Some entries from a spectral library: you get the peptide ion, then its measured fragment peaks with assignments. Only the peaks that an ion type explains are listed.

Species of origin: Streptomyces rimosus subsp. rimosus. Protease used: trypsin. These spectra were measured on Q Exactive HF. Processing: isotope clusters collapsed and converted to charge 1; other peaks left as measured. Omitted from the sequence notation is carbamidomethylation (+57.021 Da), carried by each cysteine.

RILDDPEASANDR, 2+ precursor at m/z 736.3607
112.087 | 5% imm R-NH3
157.109 | 5% y1-H2O
158.093 | 5% y1-NH3
175.120 | 44% y1
273.122 | 3% y2-NH3
498.305 | 29% b4
596.305 | 9% b5-NH3
613.333 | 91% b5
633.299 | 8% y6
841.380 | 4% y8-H2O
859.393 | 100% y8
974.427 | 16% y9
1202.534 | 3% y11
1297.608 | 10% b12
1315.608 | 4% y12
Confidence in the match: 0.99

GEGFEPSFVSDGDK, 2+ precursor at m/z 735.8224
102.054 | 4% imm E
120.079 | 26% imm F
130.084 | 2% y1-NH3
147.111 | 6% y1
159.074 | 10% a2
169.061 | 2% b2-H2O
177.103 | 20% int(GF-CO)
185.092 | 3% int(PS)
187.072 | 22% b2
205.098 | 13% int(GF)
226.083 | 2% b3-H2O
244.093 | 18% b3
314.150 | 3% int(PSF-H2O)
319.162 | 10% y3
332.161 | 6% int(PSF)
334.138 | 5% int(EGF)
363.167 | 13% a4
391.162 | 3% b4
431.233 | 3% int(PSFV)
434.189 | 7% y4
502.197 | 5% b5-H2O
521.221 | 27% y5
620.290 | 13% y6
633.290 | 8% int(PSFVSD)
767.355 | 10% y7
854.391 | 10% y8
933.434 | 8% y9-H2O
951.445 | 100% y9
1062.477 | 13% y10-H2O
1080.486 | 14% y10
1284.579 | 6% y12
Confidence in the match: 0.99

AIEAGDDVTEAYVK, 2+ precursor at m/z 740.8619
102.056 | 5% imm E
129.103 | 11% y1-H2O
130.087 | 6% y1-NH3
136.076 | 8% imm Y
147.113 | 23% y1
157.134 | 100% a2
173.092 | 7% int(EA-CO)
183.077 | 6% int(EA-H2O)
185.129 | 73% b2
201.087 | 10% int(EA)
243.133 | 4% int(IE)
246.181 | 7% y2
284.124 | 6% int(TEA-H2O)
302.136 | 4% int(TEA)
314.172 | 42% b3
385.209 | 13% b4
409.243 | 9% y3
480.282 | 15% y4
609.326 | 8% y5
710.373 | 25% y6
809.443 | 11% y7
924.472 | 12% y8
1039.490 | 6% y9
1096.517 | 32% y10
1167.555 | 27% y11
1278.583 | 8% y12-H2O
1296.601 | 24% y12
Confidence in the match: 0.99

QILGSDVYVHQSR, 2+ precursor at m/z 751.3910
110.072 | 5% imm H
175.119 | 18% y1
214.155 | 64% a2
224.140 | 17% b2-H2O
225.123 | 3% b2-NH3
242.150 | 27% b2
262.152 | 7% y2
284.197 | 6% int(ILG)
337.224 | 6% b3-H2O
338.207 | 11% b3-NH3
355.234 | 12% b3
373.173 | 9% int(LGSD)
390.210 | 14% y3
395.232 | 11% b4-NH3
510.241 | 4% y4-NH3
527.270 | 37% y4
596.304 | 4% b6-H2O
597.290 | 7% b6-NH3
626.338 | 20% y5
789.399 | 43% y6
888.470 | 26% y7
1003.498 | 19% y8
1090.528 | 20% y9
1147.550 | 84% y10
1242.616 | 6% y11-H2O
1260.636 | 100% y11
Confidence in the match: 0.99

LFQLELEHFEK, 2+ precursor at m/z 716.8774
101.072 | 72% imm Q
102.056 | 16% imm E
110.072 | 27% imm H
120.081 | 100% imm F
129.103 | 29% y1-H2O
130.087 | 20% y1-NH3
147.113 | 31% y1
214.156 | 13% int(QL-CO)
233.166 | 97% a2
242.151 | 12% int(QL)
261.161 | 36% b2
276.134 | 32% int(FQ)
285.135 | 13% int(HF)
371.191 | 9% int(QLE)
389.220 | 49% b3
423.225 | 25% y3
560.284 | 55% y4
689.326 | 28% y5
802.412 | 42% y6
913.444 | 19% y7-H2O
931.455 | 66% y7
1044.539 | 86% y8
1155.574 | 85% y9-NH3
1172.596 | 30% y9
1319.667 | 21% y10
Confidence in the match: 0.99

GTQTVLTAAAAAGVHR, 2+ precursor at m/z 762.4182
110.072 | 22% imm H
141.066 | 11% b2-H2O
175.120 | 39% y1
269.125 | 13% b3-H2O
312.177 | 10% y2
370.174 | 19% b4-H2O
388.184 | 13% b4
469.244 | 18% b5-H2O
610.347 | 13% y6
681.384 | 17% y7
752.418 | 33% y8
772.426 | 14% b8
823.455 | 31% y9
924.501 | 73% y10
1037.588 | 100% y11
1136.655 | 20% y12
Confidence in the match: 0.99